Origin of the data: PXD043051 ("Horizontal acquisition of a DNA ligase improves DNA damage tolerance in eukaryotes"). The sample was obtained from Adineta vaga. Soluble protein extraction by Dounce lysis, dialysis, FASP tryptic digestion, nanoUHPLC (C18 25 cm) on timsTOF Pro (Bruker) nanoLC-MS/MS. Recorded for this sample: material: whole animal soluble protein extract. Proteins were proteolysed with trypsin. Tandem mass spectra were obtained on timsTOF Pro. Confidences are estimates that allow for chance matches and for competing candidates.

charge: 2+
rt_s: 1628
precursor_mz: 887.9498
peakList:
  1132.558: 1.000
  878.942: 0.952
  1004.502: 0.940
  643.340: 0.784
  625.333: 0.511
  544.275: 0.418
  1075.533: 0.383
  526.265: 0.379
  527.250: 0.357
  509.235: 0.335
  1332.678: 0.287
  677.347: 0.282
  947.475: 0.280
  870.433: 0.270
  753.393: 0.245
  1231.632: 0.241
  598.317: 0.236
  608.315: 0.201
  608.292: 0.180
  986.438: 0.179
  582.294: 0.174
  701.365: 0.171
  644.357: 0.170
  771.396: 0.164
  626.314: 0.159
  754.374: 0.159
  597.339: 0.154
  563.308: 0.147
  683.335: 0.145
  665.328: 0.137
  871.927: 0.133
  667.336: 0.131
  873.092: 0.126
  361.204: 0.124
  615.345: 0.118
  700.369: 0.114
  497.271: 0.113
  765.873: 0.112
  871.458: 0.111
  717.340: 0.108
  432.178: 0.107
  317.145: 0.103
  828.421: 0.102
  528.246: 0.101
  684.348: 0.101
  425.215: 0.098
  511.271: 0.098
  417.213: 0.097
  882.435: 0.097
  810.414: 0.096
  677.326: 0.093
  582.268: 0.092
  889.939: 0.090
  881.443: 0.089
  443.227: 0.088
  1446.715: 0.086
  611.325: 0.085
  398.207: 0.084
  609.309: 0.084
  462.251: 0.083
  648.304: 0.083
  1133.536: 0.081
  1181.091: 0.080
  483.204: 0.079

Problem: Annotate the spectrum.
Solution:
361.204	y3
462.251	y4
563.308	y5
677.347	y6
947.475	y10
1004.502	y11
1075.533	y12
1132.558	y13
1231.632	y14
1332.678	y15
1446.715	y16
443.227	b4
544.275	b5
643.340	b6
700.369	b7
771.396	b8
828.421	b9
765.873	y17-NH3^2+
425.215	b4-H2O
526.265	b5-H2O
527.250	b5-NH3
625.333	b6-H2O
626.314	b6-NH3
683.335	b7-NH3
753.393	b8-H2O
754.374	b8-NH3
810.414	b9-H2O
615.345	a6
878.942	parent-H2O^2+
317.145	TNT internal

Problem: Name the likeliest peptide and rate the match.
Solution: QVTNTVGAGGGGVNTTDVK, 99%